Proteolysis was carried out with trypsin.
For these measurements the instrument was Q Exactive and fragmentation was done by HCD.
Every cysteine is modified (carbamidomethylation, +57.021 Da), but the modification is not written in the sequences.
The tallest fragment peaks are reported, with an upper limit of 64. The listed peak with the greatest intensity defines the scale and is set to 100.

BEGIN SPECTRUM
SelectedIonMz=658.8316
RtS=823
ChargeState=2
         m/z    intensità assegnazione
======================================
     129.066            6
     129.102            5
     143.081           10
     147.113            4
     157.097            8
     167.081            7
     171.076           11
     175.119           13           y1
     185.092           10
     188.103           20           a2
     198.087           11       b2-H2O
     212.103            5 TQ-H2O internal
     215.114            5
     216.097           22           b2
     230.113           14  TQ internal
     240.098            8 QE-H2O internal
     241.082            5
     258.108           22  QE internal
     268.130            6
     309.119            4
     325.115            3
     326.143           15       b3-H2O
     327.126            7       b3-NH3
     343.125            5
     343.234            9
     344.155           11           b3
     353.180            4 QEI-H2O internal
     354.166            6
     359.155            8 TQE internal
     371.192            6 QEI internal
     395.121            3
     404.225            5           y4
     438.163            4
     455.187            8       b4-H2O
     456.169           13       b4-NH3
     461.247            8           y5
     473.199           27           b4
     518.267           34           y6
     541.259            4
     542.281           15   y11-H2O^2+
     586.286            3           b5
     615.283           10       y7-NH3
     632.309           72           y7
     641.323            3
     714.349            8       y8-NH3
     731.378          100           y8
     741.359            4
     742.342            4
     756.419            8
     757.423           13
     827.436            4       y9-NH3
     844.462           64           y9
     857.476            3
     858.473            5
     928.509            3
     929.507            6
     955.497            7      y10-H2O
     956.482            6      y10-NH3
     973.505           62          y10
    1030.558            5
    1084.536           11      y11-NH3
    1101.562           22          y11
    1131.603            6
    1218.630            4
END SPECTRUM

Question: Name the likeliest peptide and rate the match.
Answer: NTQEIVNGGGTAR
Match confidence: firm
Could also be: none close

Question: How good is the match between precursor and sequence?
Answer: A theoretical m/z of 658.8313 puts the error at +0.5 ppm.